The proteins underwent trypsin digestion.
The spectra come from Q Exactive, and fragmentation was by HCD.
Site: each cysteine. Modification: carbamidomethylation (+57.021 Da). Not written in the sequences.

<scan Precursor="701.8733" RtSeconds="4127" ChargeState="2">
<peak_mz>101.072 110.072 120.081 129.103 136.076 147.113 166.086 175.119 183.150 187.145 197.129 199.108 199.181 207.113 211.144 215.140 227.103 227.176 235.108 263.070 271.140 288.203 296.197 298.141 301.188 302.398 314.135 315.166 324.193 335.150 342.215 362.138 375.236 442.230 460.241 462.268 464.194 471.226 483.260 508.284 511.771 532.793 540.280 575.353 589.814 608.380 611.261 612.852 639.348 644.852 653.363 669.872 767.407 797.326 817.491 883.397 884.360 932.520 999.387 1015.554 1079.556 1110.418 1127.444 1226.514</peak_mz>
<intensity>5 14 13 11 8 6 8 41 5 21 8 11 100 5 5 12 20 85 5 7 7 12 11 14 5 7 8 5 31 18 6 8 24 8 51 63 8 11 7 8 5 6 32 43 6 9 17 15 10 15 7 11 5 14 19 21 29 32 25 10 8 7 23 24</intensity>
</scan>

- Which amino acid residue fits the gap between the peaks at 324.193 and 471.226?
  Here the gap is 147.033, a match for methionine (M) with oxidation with its residue mass of 147.035.

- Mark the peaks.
  y1 +R (175.119) | y2 +I (288.203) | y3 +S (375.236) | y4 +S (462.268) | y5 +L (575.353) | y6 +K[+114.0429] (817.491) | y7 +D (932.520) | y8 +M[+15.9949] (1079.556) | y8^2 (540.280) | y9^2 +V (589.814) | b3 +[-17.0265]-QLV (324.193) | b4 +M[+15.9949] (471.226) | y8-CH4SO (1015.554) | y8-CH4SO^2 (508.284) | b2-H2O (207.113) | a2 (197.129) | a3 (296.197) | precursor-CH4SO^2 (669.872) | VM[+15.9949]D internal (362.138) | Imm-Q (101.072)

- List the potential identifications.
  [-17.0265]-QLVM[+15.9949]DK[+114.0429]LSSIR - confident

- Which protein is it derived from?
  Fanconi anemia group D2 protein (FANCD2, Q9BXW9), residues 264 to 274.

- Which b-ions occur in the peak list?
  b3 and b4.

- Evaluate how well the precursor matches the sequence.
  Calculated m/z: 701.8716; error: +2.5 ppm.

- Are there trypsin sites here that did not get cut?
  None were missed.